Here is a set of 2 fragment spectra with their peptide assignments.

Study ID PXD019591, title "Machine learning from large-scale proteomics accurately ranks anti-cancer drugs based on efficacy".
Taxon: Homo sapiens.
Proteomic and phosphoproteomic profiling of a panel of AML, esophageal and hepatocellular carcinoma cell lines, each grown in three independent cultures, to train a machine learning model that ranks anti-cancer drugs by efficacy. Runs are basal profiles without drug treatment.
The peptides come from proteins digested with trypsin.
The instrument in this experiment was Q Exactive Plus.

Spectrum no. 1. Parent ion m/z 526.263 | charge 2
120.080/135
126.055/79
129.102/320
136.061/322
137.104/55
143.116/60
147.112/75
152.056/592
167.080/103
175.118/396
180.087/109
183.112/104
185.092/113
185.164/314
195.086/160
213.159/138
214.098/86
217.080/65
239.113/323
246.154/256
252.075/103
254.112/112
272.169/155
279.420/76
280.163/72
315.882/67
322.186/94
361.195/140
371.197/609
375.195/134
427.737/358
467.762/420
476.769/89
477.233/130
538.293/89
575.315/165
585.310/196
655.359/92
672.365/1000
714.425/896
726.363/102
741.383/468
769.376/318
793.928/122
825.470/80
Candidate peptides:
* VLS(+79.97)PSLEAR | confident, 99%
PTMs: phosphorylation on S3; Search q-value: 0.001; Peptide ends: one end was not made by the enzyme
Fragment matches:
y1 +R 175.118
y2 +A 246.154
y3 +E 375.195
y5 +SL 575.315
y6 +P 672.365
b2 +VL 213.159
y7-H3PO4 741.383
y7-H3PO4++ 371.197
y8-H3PO4++ 427.737
a2 185.164

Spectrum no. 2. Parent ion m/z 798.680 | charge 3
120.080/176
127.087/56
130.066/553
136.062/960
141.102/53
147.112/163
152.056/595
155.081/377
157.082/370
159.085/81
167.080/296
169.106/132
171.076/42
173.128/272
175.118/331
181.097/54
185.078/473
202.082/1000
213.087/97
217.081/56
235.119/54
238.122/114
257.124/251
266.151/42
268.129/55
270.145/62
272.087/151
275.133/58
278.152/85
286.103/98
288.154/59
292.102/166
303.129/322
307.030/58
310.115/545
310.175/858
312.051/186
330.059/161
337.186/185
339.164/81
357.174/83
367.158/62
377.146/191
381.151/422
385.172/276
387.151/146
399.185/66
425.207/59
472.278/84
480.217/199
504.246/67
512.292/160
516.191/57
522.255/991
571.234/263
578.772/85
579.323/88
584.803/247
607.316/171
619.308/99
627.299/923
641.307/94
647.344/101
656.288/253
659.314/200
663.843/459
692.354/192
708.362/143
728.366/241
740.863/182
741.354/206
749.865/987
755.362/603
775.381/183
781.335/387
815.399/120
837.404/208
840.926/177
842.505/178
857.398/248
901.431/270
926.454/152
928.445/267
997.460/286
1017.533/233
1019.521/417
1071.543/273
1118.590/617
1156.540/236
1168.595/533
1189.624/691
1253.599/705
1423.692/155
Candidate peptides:
* SNTPSAEADWS(+79.97)PGLELHPDYK | fairly confident, 95%
PTMs: phosphorylation on S11; Peptide ends: one end was not made by the enzyme
Fragment matches:
y1 +K 147.112
y2 +Y 310.175
y3 +D 425.207
y4 +P 522.255
y5 +H 659.314
y7 +EL 901.431
y9 +GL 1071.543
y10 +P 1168.595
y10++ 584.803
b2 +SN 202.082
b3 +T 303.129
y4-H2O 504.246
y5-H2O 641.307
y11-H3PO4++ 619.308
y12-H3PO4 1423.692
y18-H3PO4++ 997.460
b3-NH3 286.103
a3 275.133
int(TPSA) 357.174
int(PSAE) 385.172
int(AEAD) 387.151
int(PSAEAD) 571.234